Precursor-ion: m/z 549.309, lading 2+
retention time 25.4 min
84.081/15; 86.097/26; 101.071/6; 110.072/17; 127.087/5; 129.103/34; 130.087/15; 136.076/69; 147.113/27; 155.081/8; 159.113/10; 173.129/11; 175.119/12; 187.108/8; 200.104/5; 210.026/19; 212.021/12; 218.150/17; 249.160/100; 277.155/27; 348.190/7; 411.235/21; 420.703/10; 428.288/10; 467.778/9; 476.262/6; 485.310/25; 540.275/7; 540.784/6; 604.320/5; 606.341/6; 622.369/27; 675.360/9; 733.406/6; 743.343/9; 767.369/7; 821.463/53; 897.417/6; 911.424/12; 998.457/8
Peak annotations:
- y1, 147.11
- y2, 218.15
- y4, 428.29
- y5, 485.31
- y6, 622.37
- y8, 821.46
- y8(2+), 411.24
- y9(2+), 467.78
- b2, 277.16
- b3, 348.19
- b9(2+), 476.26
- y1-18, 129.10
- y1-17, 130.09
- y7-17, 733.41
- a2, 249.16
- int. GP-28, 127.09
- int. GP, 155.08
- int. AQ, 200.10
- Imm-K-17, 84.08
- Imm-L/I, 86.10
- Imm-Q, 101.07
- Imm-H, 110.07
- Imm-Y, 136.08
Match: YIAQHGPLAK (prob. 0.99)
Mods: none; Molecular formula: C51H80N14O13; Protein's organism: Ectocarpus siliculosus; Observed mass: 1096.603 Da

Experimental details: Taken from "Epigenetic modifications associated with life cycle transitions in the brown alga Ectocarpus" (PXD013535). The sample was taken from Ectocarpus siliculosus. Conditions of this sample: strain: Ec32; material: histones from isolated nuclei; extract: acid-extracted histones, SDS-PAGE gel band, protease digest. Peptides were generated by digestion with trypsin. Acquisition details: instrument Q Exactive HF-X, fragmentation HCD.